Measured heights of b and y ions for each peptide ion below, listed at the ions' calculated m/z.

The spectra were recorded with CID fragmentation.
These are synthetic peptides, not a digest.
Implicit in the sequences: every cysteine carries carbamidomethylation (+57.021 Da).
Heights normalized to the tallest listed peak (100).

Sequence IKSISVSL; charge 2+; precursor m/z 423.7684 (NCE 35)
132.102 17 y(1)
219.134 100 y(2)
242.186 31 b(2)
314.705 2 b(6)^2
318.202 10 y(3)
329.218 5 b(3)
358.221 23 b(7)^2
367.226 8 y(7)^2
405.234 67 y(4)
442.302 52 b(4)
518.318 2 y(5)
529.334 12 b(5)
605.350 42 y(6)
628.403 97 b(6)
715.435 59 b(7)
733.445 25 y(7)

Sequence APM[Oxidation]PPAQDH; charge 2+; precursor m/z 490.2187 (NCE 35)
156.077 4 y(1)
169.097 3 b(2)
271.104 2 y(2)
284.130 3 y(5)^2
316.133 7 b(3)
332.656 2 y(6)^2
406.174 57 y(7)^2
413.185 3 b(4)
454.700 59 y(8)^2
470.199 2 y(4)
567.252 12 y(5)
664.305 100 y(6)
709.334 2 b(7)
811.340 13 y(7)
824.361 6 b(8)

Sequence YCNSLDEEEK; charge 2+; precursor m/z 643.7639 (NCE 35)
276.155 10 y(2)
324.101 32 b(2)
325.137 4 y(5)^2
381.679 1 y(6)^2
405.198 5 y(3)
438.144 5 b(3)
525.176 7 b(4)
534.241 15 y(4)
562.232 19 y(9)^2
649.268 7 y(5)
753.287 8 b(6)
762.352 18 y(6)
849.384 29 y(7)
882.330 3 b(7)
963.427 100 y(8)
1011.372 6 b(8)
1123.457 7 y(9)
1140.415 5 b(9)

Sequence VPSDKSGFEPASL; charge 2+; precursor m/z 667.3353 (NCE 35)
197.128 1 b(2)
219.134 7 y(2)
284.160 1 b(3)
290.171 1 y(3)
387.224 52 y(4)
399.187 4 b(4)
474.227 3 b(9)^2
516.266 7 y(5)
522.753 8 b(10)^2
525.759 1 y(10)^2
527.282 8 b(5)
558.272 23 b(11)^2
569.275 3 y(11)^2
601.788 35 b(12)^2
614.314 5 b(6)
617.801 71 y(12)^2
720.356 3 y(7)
807.388 8 y(8)
818.404 15 b(8)
935.483 6 y(9)
947.447 100 b(9)
1044.500 1 b(10)
1050.510 5 y(10)
1115.537 17 b(11)
1137.542 24 y(11)
1234.595 4 y(12)

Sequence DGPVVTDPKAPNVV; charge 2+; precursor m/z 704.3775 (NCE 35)
270.108 3 b(3)
369.177 17 b(4)
428.250 13 y(4)
468.245 53 b(5)
499.287 4 y(5)
569.293 20 b(6)
596.304 11 b(12)^2
618.353 16 y(12)^2
627.382 3 y(6)
645.838 100 b(13)^2
646.864 80 y(13)^2
684.320 39 b(7)
724.435 85 y(7)
839.462 23 y(8)
909.468 4 b(9)
940.510 96 y(9)
980.505 23 b(10)
1039.578 30 y(10)
1138.647 1 y(11)
1191.600 5 b(12)

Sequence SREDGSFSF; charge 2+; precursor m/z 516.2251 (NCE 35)
166.086 43 y(1)
244.140 4 b(2)
253.118 61 y(2)
373.183 10 b(3)
390.170 4 b(7)^2
400.187 10 y(3)
433.686 64 b(8)^2
472.709 5 y(8)^2
487.219 4 y(4)
488.210 25 b(4)
544.240 2 y(5)
545.231 7 b(5)
632.263 19 b(6)
659.267 6 y(6)
779.332 100 b(7)
788.310 7 y(7)
866.364 80 b(8)

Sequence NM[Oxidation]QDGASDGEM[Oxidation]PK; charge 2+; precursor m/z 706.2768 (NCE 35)
244.166 39 y(2)
262.086 27 b(2)
390.144 12 b(3)
391.201 30 y(3)
454.195 1 y(9)^2
505.171 43 b(4)
520.244 6 y(4)
562.193 7 b(5)
575.738 7 y(11)^2
577.265 53 y(5)
633.230 28 b(6)
649.255 27 y(12)^2
692.292 32 y(6)
720.262 3 b(7)
779.324 100 y(7)
835.289 32 b(8)
850.361 23 y(8)
892.310 1 b(9)
907.383 89 y(9)
1021.353 20 b(10)
1022.410 65 y(10)
1150.468 90 y(11)
1168.388 56 b(11)

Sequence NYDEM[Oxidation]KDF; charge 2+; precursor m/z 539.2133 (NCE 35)
166.086 11 y(1)
278.114 35 b(2)
278.625 5 y(4)^2
281.113 7 y(2)
393.140 6 b(3)
409.208 12 y(3)
456.674 39 b(7)^2
482.192 31 y(7)^2
522.183 23 b(4)
556.244 9 y(4)
669.218 6 b(5)
685.286 13 y(5)
797.313 6 b(6)
800.313 100 y(6)
912.340 36 b(7)
963.376 2 y(7)